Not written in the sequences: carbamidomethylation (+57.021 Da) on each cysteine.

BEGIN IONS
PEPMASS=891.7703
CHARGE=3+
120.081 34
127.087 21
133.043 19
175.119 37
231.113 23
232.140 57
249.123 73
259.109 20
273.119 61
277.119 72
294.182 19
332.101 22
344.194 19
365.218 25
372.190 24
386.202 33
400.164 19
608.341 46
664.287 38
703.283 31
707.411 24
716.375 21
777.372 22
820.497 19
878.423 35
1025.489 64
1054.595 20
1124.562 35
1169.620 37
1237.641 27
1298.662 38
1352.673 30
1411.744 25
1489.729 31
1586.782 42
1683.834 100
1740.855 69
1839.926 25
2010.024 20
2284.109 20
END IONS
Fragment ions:
| m/z | ion |
|---|---|
| 175.12 | y1 +R |
| 232.14 | y2 +G |
| 777.37 | y7 |
| 878.42 | y8 +T |
| 1025.49 | y9 +F |
| 1124.56 | y10 +V |
| 1237.64 | y11 +L |
| 1352.67 | y12 +D |
| 1489.73 | y13 +H |
| 1586.78 | y14 +P |
| 1683.83 | y15 +P |
| 1740.86 | y16 +G |
| 1839.93 | y17 +V |
| 2284.11 | y21 |
| 277.12 | b2 +EF |
| 2010.02 | b18 |
| 273.12 | y5-H2O++ |
| 259.11 | b2-H2O |
| 372.19 | b3-H2O |
| 703.28 | b6-H2O |
| 249.12 | a2 |
| 332.10 | int. CNG |
| 120.08 | Imm-F |
| 133.04 | Imm-C(cam) |
Ranking: {"EFICNGLVGPPHDLVFTITESDGR": 0.99}
Mass error: -0.5 ppm
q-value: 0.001
Observed mass: 2672.289 Da
Order not shown by the fragments: E1-F2, C4-L7, T19-D22

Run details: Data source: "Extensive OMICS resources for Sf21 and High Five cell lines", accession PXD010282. Organisms in this study: Spodoptera frugiperda and Trichoplusia ni. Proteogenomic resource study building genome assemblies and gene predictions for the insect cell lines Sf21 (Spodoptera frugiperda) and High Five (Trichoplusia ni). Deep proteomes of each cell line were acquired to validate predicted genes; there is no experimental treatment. Sample details: strain: Sf21; material: cells; extract: tryptic peptides, high pH reversed-phase prefractionated; method: MaxQuant Andromeda peak list, HCD FTMS. The protease used was trypsin. Charge deconvolution was applied to those fragments whose charge was readable.